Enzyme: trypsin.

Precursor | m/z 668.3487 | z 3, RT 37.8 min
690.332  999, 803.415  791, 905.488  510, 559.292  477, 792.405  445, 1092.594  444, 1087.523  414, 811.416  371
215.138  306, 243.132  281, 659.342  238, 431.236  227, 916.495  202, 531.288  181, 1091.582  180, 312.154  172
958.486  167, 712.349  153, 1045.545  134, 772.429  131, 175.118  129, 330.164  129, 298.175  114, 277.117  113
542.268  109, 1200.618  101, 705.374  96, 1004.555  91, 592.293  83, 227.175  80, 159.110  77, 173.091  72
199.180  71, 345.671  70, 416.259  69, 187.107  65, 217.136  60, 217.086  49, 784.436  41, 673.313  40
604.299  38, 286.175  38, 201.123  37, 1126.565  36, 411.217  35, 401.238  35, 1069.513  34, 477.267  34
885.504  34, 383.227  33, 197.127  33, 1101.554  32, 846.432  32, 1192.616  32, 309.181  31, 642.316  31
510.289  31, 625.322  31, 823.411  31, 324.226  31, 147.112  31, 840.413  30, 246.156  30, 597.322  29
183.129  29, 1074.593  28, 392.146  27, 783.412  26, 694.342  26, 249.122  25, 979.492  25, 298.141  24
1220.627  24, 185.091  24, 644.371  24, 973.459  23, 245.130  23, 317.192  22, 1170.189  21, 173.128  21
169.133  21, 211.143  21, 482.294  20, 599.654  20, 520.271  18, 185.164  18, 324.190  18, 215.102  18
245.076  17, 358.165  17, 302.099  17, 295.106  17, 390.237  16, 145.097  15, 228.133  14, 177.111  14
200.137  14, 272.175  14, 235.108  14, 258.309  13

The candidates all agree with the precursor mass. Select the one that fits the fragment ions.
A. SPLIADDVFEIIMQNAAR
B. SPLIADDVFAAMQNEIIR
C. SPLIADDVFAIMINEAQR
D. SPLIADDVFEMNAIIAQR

Answer: A
Matched ions (b and y): 20 for A, 12 for B, 10 for C and 12 for D.

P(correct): 99%
Peaks accounted for:
mz,ion
175.118,y1
185.091,b2
187.107,DV-28 internal
199.180,LI-28 internal
211.143,PL internal
215.102,DV internal
217.136,IM-28 internal
227.175,LI internal
245.130,IM internal
246.156,y2
249.122,FE-28 internal
277.117,FE internal
298.175,b3
302.099,ADD internal
317.192,y3
324.226,PLI internal
345.671,y6^2
431.236,y4
482.294,b5
510.289,PLIAD internal
542.268,y5-17
559.292,y5
597.322,b6
673.313,y6-17
690.332,y6
694.342,b7-18
712.349,b7
803.415,y7
811.416,b8
916.495,y8
958.486,b9
1045.545,y9
1069.513,b10-18
1087.523,b10
1192.616,y10
1200.618,b11
Probable co-eluting peptide: LESVLSLDSTAAK [z=2] - y1 147.112, b2 243.132, b3 330.164, y5 477.267, y6 592.293, y7 705.374, y8 792.405, y9 905.488, y10 1004.555, y12 1220.627